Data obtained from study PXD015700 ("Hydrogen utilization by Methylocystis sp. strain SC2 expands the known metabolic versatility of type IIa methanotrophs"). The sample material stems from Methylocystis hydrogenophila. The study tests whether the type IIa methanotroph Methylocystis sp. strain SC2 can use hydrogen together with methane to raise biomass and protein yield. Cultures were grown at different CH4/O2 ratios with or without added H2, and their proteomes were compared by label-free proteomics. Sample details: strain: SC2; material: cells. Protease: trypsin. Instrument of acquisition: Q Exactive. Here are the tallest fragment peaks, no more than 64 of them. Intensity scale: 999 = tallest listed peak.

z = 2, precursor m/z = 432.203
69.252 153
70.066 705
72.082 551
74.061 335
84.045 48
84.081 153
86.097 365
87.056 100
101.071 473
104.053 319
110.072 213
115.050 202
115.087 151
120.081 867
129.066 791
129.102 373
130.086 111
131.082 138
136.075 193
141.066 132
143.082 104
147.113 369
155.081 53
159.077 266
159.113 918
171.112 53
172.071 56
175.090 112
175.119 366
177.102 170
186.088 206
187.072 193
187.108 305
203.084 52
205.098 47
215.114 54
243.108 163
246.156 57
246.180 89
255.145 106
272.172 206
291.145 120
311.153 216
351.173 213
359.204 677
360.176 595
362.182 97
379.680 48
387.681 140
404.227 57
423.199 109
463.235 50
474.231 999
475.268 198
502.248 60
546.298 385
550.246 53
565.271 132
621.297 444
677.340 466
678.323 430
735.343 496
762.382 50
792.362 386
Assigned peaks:
70.066 immonium P
87.056 int(GG-CO)
101.071 a_2
115.050 int(GG)
120.081 immonium F
129.066 b_2
172.071 int(GGG)
175.119 y_1
177.102 int(GF-CO)
186.088 b_3
205.098 int(GF)
215.114 a_4
243.108 b_4
255.145 y_2-NH3
272.172 y_2
311.153 y_5^2
359.204 y_3
387.681 y_8-H2O^2
423.199 prec-H2O^2
474.231 y_4
621.297 y_5
678.323 y_6
735.343 y_7
792.362 y_8
Call: AGGGFDSPR - 0.99
Formula: C36H54N12O13 | Theoretical neutral mass: 862.3933 Da | Bond coverage: 8 of 8 | Source protein: Cold shock domain-containing protein (EHO51_06875, A0A3G8M434) | Observed mass: 862.391 Da